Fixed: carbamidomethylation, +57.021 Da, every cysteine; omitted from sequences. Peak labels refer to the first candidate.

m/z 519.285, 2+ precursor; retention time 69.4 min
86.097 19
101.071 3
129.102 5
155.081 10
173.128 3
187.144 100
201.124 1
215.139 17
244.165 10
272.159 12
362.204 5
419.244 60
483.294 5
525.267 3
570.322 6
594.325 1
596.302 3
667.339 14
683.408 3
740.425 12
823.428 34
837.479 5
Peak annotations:
362.204 → y3
525.267 → y4
596.302 → y5
667.339 → y6
823.428 → y8
215.139 → b2
272.159 → b3
129.102 → y1-H2O
187.144 → a2
244.165 → a3
86.097 → L/I immonium
Peptide candidates: {"TIGVAAYNTK": 0.99}
Modified residues: none
Elemental formula: C46H76N12O15
Monoisotopic mass: 1036.5553 Da
Backbone bonds with an ion: 6 of 9
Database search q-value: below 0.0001
Neutral mass: 1036.555 Da
Order not fixed by the main ion series: T1-I2, N8-K10
Likely co-fragmented peptide: LSPGISPAAPK, 2+, precursor 519.30. Ions: b2 201.124, y5 483.294, y6 570.322, y7 683.408, y8 740.425, y9 837.479

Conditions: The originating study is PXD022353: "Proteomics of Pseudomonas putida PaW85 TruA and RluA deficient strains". The specimen is from Pseudomonas putida KT2440. Recorded for this sample: strain: PaW85 (KT2440 isogenic); material: whole cells; genotype: rluA deletion; medium: M9 glucose + casamino acids; time: mid-log phase. enzyme=trypsin. Spectra from LTQ Orbitrap XL.